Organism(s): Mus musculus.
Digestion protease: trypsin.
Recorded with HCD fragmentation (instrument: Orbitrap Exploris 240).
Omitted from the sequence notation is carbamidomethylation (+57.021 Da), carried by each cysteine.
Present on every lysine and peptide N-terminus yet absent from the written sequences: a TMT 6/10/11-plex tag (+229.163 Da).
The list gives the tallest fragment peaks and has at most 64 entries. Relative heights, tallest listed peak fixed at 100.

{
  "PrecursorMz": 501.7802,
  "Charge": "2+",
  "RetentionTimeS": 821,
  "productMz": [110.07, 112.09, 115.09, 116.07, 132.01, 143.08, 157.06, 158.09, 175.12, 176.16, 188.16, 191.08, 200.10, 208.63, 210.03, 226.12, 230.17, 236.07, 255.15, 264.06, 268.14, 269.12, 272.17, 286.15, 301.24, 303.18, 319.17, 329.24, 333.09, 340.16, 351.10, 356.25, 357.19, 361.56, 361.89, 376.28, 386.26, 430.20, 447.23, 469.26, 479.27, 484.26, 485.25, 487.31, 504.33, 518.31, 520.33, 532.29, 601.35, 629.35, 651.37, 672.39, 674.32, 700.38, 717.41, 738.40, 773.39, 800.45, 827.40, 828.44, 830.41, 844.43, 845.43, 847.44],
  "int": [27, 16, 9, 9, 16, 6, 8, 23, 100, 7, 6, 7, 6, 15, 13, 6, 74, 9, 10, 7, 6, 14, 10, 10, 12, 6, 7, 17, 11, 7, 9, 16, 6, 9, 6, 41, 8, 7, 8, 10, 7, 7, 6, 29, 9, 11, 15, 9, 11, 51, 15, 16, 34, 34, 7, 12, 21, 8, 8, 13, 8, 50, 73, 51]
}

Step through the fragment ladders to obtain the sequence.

Precursor (2+) at m/z 501.7802: neutral mass 1001.546 Da.

The y series is read from the C-terminus and starts from water plus a proton (19.018):
y1 175.12: +156.10 = R
y2 303.18: +128.06 = Q
y? 674.32: +371.14 = a gap, left open
MH+ - last y ion: 328.23 = V with the terminal +229.16

b ions read from the N-terminal end; the starting point is a proton (1.007):
b1 329.24: +328.23 = V with the terminal +229.16
b2 386.26: +57.02 = G
b4 629.35: +243.09 = maybe D + Q, or E + N, or G + W; order not shown
b5 700.38: +71.03 = A
b6 828.44: +128.06 = Q
The last b ion falls 156.10 short of MH+ minus water, which corresponds to R

Together the steps give VG[243.09 Da]AQR, with each open stretch written as its mass.

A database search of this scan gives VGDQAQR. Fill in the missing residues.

The gap of 243.09 is DQ, calculated 243.086.
Whole peptide: calculated 1001.546 Da, measured 1001.546.

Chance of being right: 98%
Explained peaks: 175.12 is y1, 303.18 is y2, 674.32 is y6, 329.24 is b1, 386.26 is b2, 629.35 is b4, 700.38 is b5, 828.44 is b6, 158.09 is y1-NH3, 286.15 is y2-NH3, 357.19 is y3-NH3, 484.26 is y4-H2O, 485.25 is y4-NH3, 301.24 is a1, 601.35 is a4, 672.39 is a5, 800.45 is a6, 112.09 is R-NH3 immonium, 230.17 is intact tag